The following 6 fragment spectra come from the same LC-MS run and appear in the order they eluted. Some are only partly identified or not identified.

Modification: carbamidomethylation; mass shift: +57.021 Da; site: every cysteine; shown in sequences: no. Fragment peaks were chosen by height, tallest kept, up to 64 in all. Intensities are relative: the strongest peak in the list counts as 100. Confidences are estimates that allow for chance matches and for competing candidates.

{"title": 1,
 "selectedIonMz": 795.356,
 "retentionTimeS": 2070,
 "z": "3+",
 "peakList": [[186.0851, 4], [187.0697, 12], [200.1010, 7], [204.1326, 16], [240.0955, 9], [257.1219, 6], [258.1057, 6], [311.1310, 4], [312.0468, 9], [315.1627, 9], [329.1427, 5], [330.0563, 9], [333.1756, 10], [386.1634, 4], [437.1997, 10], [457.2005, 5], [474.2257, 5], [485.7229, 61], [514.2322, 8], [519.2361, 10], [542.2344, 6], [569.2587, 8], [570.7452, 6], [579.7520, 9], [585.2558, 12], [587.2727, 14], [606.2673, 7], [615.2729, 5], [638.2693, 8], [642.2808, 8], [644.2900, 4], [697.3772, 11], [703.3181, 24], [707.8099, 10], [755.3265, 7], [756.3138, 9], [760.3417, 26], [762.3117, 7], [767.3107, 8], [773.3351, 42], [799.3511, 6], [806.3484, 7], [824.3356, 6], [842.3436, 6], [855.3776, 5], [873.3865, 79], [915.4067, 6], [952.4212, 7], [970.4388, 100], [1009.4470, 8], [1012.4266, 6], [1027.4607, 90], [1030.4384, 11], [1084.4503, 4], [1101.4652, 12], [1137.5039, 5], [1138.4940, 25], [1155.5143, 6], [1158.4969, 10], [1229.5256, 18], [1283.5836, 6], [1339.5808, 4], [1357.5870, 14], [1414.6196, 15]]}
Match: GETGNKGEP[Oxidation]GSAGAQGPP[Oxidation]GPSGEEGK 70%
Precursor neutral mass: 2383.046 Da
Matched peaks: 186.0851 [internal-QG], 187.0697 [b2], 200.1010 [internal-AQ], 204.1326 [y2], 240.0955 [internal-P[Oxidation]GS-H2O], 257.1219 [internal-GAQ], 258.1057 [internal-P[Oxidation]GS], 315.1627 [y3-H2O], 329.1427 [internal-P[Oxidation]GSA], 333.1756 [y3], 386.1634 [internal-P[Oxidation]GSAG], 437.1997 [y9(2+)], 457.2005 [internal-P[Oxidation]GSAGA], 485.7229 [y10(2+)], 514.2322 [y11(2+)], 519.2361 [y5], 542.2344 [b12-H2O(2+)], 569.2587 [b6-H2O], 570.7452 [b13-H2O(2+)], 579.7520 [b13(2+)], 587.2727 [b6], 606.2673 [y6], 615.2729 [b14(2+)], 644.2900 [b7], 703.3181 [y7], 707.8099 [b16(2+)], 755.3265 [b8-H2O], 756.3138 [b8-NH3], 760.3417 [y8], 773.3351 [b8], 806.3484 [y18(2+)], 855.3776 [y9-H2O], 873.3865 [y9], 952.4212 [y10-H2O], 970.4388 [y10], 1009.4470 [y11-H2O], 1012.4266 [b11-H2O], 1027.4607 [y11], 1030.4384 [b11], 1084.4503 [b12-NH3], 1101.4652 [b12], 1137.5039 [y12-H2O], 1138.4940 [y12-NH3], 1155.5143 [y12], 1158.4969 [b13], 1229.5256 [b14], 1283.5836 [y14], 1339.5808 [b15-H2O], 1357.5870 [b15], 1414.6196 [b16]

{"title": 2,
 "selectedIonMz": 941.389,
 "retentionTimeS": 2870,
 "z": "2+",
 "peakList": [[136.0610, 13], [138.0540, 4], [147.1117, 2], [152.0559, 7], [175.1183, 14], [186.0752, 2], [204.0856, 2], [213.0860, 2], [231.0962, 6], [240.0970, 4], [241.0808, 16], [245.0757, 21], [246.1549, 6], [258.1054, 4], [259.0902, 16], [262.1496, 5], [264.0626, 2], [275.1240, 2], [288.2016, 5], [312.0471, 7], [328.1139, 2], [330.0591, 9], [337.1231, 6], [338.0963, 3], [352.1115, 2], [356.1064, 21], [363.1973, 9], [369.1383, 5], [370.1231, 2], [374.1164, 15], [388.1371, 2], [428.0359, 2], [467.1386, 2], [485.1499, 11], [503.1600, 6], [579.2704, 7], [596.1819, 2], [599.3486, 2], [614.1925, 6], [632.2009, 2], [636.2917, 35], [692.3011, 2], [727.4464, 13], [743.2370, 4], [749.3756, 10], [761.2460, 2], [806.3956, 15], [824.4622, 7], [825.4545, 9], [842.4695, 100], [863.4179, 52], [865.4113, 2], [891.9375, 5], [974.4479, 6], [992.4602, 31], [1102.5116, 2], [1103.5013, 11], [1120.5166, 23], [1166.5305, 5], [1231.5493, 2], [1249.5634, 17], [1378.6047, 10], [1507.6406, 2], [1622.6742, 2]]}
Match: EEDEEEQEGGLGSETSR at M+1 99%
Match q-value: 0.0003 | Precursor neutral mass: 1880.763 Da (M+1 peak) | Order not fixed by the main ion series: S13-E14
Matched peaks: 175.1183 [y1], 231.0962 [a2], 240.0970 [internal-EQ-H2O], 241.0808 [b2-H2O], 245.0757 [internal-ED], 258.1054 [internal-EQ], 259.0902 [b2], 262.1496 [y2], 356.1064 [b3-H2O], 363.1973 [y3], 374.1164 [b3], 485.1499 [b4-H2O], 503.1600 [b4], 579.2704 [y5], 614.1925 [b5-H2O], 632.2009 [b5], 636.2917 [y6], 743.2370 [b6-H2O], 749.3756 [y7], 761.2460 [b6], 806.3956 [y8], 863.4179 [y9], 974.4479 [y10-H2O], 992.4602 [y10], 1102.5116 [y11-H2O], 1103.5013 [y11-NH3], 1120.5166 [y11], 1231.5493 [y12-H2O], 1249.5634 [y12], 1378.6047 [y13], 1507.6406 [y14], 1622.6742 [y15]

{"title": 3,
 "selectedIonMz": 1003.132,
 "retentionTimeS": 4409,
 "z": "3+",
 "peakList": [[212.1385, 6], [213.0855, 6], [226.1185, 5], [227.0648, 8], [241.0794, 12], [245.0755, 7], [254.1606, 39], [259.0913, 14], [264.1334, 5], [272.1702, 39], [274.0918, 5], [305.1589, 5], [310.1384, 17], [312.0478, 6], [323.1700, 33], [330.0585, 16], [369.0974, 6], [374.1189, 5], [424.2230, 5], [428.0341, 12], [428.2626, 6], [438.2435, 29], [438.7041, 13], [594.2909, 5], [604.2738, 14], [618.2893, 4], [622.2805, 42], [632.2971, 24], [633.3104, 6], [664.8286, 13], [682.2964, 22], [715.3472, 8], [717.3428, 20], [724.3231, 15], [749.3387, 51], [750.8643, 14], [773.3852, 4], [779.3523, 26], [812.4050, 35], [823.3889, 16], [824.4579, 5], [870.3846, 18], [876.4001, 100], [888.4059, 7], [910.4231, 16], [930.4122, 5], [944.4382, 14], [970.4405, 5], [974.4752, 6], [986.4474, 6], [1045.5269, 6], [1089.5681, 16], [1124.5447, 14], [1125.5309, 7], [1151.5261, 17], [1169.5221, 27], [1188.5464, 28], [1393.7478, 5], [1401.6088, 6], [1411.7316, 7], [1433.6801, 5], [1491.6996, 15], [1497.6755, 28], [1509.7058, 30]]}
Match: RPTT[Phospho]PGPTPTTPPQPPDPSQPPPGPM[Oxidation]QH at M+1 50% or RPT[Phospho]TPGPTPTTPPQPPDPSQPPPGPM[Oxidation]QH at M+1 15% or RPT[Phospho]TPGPTPTTPPQPPDPSQPPP[Oxidation]GPMQH at M+1 15% or RPTTPGPT[Phospho]PTTPPQPPDPSQPPPGPM[Oxidation]QH at M+1 10%
Precursor neutral mass: 3006.374 Da (M+1 peak)
Matched peaks under the best match: 213.0855 [internal-PD], 226.1185 [internal-PQ], 254.1606 [b2], 310.1384 [internal-PPD], 323.1700 [internal-PPQ], 438.2435 [b4-H3PO4], 438.7041 [y8(2+)], 622.2805 [internal-PPDPSQ], 682.2964 [y6], 715.3472 [y7-CH4SO], 717.3428 [y14-CH4SO(2+)], 749.3387 [y14(2+)], 779.3523 [y7], 812.4050 [y8-CH4SO], 870.3846 [b8-H2O], 876.4001 [y8], 910.4231 [y17(2+)], 1089.5681 [b11-H3PO4], 1124.5447 [y11-CH4SO], 1169.5221 [b11-H2O], 1188.5464 [y11], 1411.7316 [b14-H3PO4], 1433.6801 [y14-CH4SO], 1491.6996 [b14-H2O], 1497.6755 [y14], 1509.7058 [b14]

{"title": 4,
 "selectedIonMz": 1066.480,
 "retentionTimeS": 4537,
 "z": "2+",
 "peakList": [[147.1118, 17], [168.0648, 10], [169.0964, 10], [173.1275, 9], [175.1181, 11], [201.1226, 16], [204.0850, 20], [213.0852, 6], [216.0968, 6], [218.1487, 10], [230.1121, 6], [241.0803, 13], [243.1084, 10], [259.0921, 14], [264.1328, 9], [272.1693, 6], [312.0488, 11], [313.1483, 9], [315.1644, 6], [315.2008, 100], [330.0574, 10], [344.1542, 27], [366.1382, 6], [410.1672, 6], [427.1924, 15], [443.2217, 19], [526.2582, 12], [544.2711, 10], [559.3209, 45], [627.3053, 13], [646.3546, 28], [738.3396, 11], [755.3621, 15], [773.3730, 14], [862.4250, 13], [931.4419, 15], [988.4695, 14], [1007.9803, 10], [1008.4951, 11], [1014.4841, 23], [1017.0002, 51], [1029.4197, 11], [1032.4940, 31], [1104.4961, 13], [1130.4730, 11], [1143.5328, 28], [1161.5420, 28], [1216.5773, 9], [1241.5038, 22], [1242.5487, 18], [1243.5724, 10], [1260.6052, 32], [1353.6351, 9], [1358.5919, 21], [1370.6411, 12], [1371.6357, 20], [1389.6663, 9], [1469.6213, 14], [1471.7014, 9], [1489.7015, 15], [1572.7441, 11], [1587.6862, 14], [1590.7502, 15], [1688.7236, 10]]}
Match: VTGGQTTQVETS[Phospho]SESPFPAK at M+1 95%
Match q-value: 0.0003 | Precursor neutral mass: 2130.945 Da (M+1 peak) | Order not fixed by the main ion series: V1-T2, T7-Q8, V9-E10, S13-E14, P16-F17
Matched peaks: 147.1118 [y1], 169.0964 [internal-PA], 173.1275 [a2], 201.1226 [b2], 216.0968 [internal-TGG], 218.1487 [y2], 230.1121 [internal-QT], 243.1084 [internal-GGQ], 315.1644 [b4], 315.2008 [y3], 344.1542 [internal-TGGQ], 443.2217 [b5], 526.2582 [b6-H2O], 544.2711 [b6], 559.3209 [y5], 627.3053 [b7-H2O], 646.3546 [y6], 755.3621 [b8-H2O], 773.3730 [b8], 862.4250 [y8], 931.4419 [y9-H3PO4], 1017.0002 [precursor-H3PO4(2+)], 1029.4197 [y9], 1032.4940 [y10-H3PO4], 1130.4730 [y10], 1161.5420 [y11-H3PO4], 1241.5038 [y11-H2O], 1260.6052 [y12-H3PO4], 1358.5919 [y12], 1469.6213 [y13-NH3], 1489.7015 [y14-H3PO4], 1587.6862 [y14], 1590.7502 [y15-H3PO4], 1688.7236 [y15]

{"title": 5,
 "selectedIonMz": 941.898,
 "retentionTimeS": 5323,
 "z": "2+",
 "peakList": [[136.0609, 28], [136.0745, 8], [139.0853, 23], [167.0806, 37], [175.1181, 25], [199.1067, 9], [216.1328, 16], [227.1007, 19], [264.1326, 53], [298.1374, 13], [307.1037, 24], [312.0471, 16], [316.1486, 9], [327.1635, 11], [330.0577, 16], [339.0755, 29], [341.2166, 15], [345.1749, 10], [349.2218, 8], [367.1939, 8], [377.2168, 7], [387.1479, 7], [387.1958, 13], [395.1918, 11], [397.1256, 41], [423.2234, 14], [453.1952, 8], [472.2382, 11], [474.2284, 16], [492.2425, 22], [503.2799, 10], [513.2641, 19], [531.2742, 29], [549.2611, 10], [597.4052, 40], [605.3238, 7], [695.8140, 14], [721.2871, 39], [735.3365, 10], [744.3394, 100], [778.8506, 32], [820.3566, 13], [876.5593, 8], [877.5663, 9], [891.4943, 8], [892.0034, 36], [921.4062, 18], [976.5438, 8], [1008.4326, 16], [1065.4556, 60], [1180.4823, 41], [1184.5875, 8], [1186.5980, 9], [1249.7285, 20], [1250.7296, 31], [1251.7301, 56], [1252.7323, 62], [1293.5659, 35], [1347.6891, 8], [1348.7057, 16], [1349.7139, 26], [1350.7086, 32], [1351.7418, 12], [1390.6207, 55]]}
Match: DLS[Phospho]PPLN[Deamidated]GSTVSCSPDR 90%
Precursor neutral mass: 1881.781 Da | Order not fixed by the main ion series: D1-S3, S12-C13, P15-D16
Matched peaks: 175.1181 [y1], 298.1374 [b3-H3PO4], 345.1749 [internal-GSTV], 387.1958 [y3], 395.1918 [b4-H3PO4], 423.2234 [internal-PPLN[Deamidated]], 474.2284 [y4], 492.2425 [b5-H3PO4], 605.3238 [b6-H3PO4], 695.8140 [y13(2+)], 721.2871 [y6], 735.3365 [y14-H2O(2+)], 744.3394 [y14(2+)], 778.8506 [y15-H3PO4(2+)], 820.3566 [y7], 921.4062 [y8], 1008.4326 [y9], 1065.4556 [y10], 1180.4823 [y11], 1293.5659 [y12], 1390.6207 [y13]

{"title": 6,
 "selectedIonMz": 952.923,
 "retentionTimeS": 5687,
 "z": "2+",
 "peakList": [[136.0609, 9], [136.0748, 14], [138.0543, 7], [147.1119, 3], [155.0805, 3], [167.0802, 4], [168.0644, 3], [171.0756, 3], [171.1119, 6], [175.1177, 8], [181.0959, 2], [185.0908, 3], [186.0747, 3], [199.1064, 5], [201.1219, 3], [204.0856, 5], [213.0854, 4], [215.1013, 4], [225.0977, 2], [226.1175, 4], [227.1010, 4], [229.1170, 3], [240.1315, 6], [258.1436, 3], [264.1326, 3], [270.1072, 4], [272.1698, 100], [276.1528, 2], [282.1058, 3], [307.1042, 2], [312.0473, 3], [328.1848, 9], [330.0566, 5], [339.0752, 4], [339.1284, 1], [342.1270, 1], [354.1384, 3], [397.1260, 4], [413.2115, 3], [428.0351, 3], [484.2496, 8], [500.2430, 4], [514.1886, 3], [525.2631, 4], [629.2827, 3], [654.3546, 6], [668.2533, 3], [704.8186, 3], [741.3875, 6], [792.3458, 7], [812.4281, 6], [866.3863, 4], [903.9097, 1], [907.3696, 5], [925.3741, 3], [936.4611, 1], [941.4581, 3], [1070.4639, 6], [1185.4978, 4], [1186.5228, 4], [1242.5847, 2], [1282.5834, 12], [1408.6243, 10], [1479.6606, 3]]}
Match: VDLAGS[Phospho]PDQ[Deamidated]EASGLPDPR 90%
Precursor neutral mass: 1903.831 Da | Order not fixed by the main ion series: V1-D2, A4-S6, P7-Q9, G13-L14, P15-D16
Matched peaks: 171.1119 [internal-GL], 175.1177 [y1], 185.0908 [internal-PD-CO], 201.1219 [internal-DL-CO], 213.0854 [internal-PD], 215.1013 [b2], 229.1170 [internal-DL], 240.1315 [internal-SGL-H2O], 258.1436 [internal-SGL], 272.1698 [y2], 328.1848 [b3], 342.1270 [internal-PDQ[Deamidated]], 484.2496 [y4], 525.2631 [b6-H3PO4], 654.3546 [y6], 704.8186 [y14-H3PO4(2+)], 741.3875 [y7], 812.4281 [y8], 866.3863 [b9-H3PO4], 941.4581 [y9], 1282.5834 [y12], 1408.6243 [y14-H3PO4], 1479.6606 [y15-H3PO4]

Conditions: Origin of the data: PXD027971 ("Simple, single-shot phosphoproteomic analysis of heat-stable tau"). Organisms in this study: Macaca mulatta and Rattus norvegicus. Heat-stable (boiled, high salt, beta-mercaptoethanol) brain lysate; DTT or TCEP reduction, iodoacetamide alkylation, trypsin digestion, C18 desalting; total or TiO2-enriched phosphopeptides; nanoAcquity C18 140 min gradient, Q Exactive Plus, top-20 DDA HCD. Proteolytic enzyme: trypsin.